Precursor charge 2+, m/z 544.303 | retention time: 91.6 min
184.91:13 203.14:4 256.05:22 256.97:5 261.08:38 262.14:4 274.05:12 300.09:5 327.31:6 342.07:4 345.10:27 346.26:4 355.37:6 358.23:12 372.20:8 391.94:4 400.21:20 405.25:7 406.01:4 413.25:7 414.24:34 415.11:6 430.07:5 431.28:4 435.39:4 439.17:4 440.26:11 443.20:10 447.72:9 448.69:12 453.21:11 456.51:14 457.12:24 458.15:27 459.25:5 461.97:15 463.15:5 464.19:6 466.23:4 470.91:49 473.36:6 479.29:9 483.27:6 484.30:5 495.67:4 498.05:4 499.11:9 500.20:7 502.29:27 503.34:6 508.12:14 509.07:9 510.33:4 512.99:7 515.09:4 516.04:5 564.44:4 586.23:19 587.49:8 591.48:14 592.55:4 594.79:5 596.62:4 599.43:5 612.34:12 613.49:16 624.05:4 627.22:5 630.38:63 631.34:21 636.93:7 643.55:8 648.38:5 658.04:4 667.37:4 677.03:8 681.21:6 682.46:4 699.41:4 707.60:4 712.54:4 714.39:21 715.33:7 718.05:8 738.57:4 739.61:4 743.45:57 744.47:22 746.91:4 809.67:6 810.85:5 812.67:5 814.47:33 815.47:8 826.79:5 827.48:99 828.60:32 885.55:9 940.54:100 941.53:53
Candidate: DSAALQKLLE (99%)
Chemical formula: C47H82N12O17
Calculated mass: 1086.5921 Da
Explained intensity: 63%
Bond coverage: 8 of 9
Protein: Small ribosomal subunit protein eS12A (rps1201, O14062)
Protein positions: 132-141
Protein's organism: Schizosaccharomyces pombe
Order not fixed by the main ion series: D1-S2
Annotation: 203.14 -> b2 | 256.05 -> b3-H2O | 261.08 -> y2 | 274.05 -> b3 | 345.10 -> b4 | 414.24 -> b8^2 | 440.26 -> b5-H2O | 443.20 -> y8^2 | 458.15 -> b5 | 459.25 -> b5 isotope | 470.91 -> b9^2 | 502.29 -> y4 | 503.34 -> y4 isotope | 586.23 -> b6 | 612.34 -> y5-H2O | 630.38 -> y5 | 631.34 -> y5 isotope | 714.39 -> b7 | 715.33 -> b7 isotope | 743.45 -> y6 | 744.47 -> y6 isotope | 814.47 -> y7 | 815.47 -> y7 isotope | 827.48 -> b8 | 828.60 -> b8 isotope | 885.55 -> y8 | 940.54 -> b9 | 941.53 -> b9 isotope

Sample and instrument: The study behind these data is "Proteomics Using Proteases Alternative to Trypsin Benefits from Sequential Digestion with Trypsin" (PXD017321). The origin of the sample is Schizosaccharomyces pombe OY26. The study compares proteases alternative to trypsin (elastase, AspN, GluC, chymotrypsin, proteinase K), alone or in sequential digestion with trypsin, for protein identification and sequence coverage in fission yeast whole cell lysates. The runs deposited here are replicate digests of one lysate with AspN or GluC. Experimental condition: strain: oy26; material: whole cell lysate; extract: in-gel digest with GluC. Digested with Glu-C. Instrument = LTQ Orbitrap Elite; fragmentation = CID. Expect fragment mass errors of up to 0.5 m/z.